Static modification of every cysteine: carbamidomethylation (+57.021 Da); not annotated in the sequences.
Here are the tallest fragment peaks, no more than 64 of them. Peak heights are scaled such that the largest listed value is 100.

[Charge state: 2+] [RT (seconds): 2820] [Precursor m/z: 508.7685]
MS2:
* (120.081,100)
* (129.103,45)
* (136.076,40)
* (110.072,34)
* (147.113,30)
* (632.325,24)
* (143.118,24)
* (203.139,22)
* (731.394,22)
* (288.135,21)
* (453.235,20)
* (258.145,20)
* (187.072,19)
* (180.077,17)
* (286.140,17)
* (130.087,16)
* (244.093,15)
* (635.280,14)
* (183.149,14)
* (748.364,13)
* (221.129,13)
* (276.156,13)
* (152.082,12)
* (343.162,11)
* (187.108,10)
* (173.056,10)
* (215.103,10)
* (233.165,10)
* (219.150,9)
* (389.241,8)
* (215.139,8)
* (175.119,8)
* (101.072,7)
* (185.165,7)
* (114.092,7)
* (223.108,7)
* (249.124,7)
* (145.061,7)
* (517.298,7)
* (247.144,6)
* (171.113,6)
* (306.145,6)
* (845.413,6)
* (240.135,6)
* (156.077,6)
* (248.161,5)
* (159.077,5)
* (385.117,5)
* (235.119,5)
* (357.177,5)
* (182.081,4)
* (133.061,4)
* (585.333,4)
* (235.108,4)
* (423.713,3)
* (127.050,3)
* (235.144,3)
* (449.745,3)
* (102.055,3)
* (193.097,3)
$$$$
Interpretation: DGLVDQLEK
Assignment confidence: near certain
PTMs: none
Monoisotopic mass: 1015.5186 Da
Bond coverage: 7 of 8
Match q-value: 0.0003
Precursor neutral mass: 1015.522 Da
Assigned peaks: 101.072: immonium Q | 102.055: immonium E | 129.103: y1-H2O | 130.087: y1-NH3 | 145.061: a2 | 147.113: y1 | 173.056: b2 | 258.145: a3 | 276.156: y2 | 286.140: b3 | 343.162: int. VDQ | 357.177: int. DQL | 389.241: y3 | 517.298: y4 | 632.325: y5 | 731.394: y6

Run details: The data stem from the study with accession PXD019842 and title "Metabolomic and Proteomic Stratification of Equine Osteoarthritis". The origin of the sample is Equus caballus. The sample: material: synovial fluid; extract: ProteoMiner depleted. Digest: trypsin. Spectra from Q Exactive.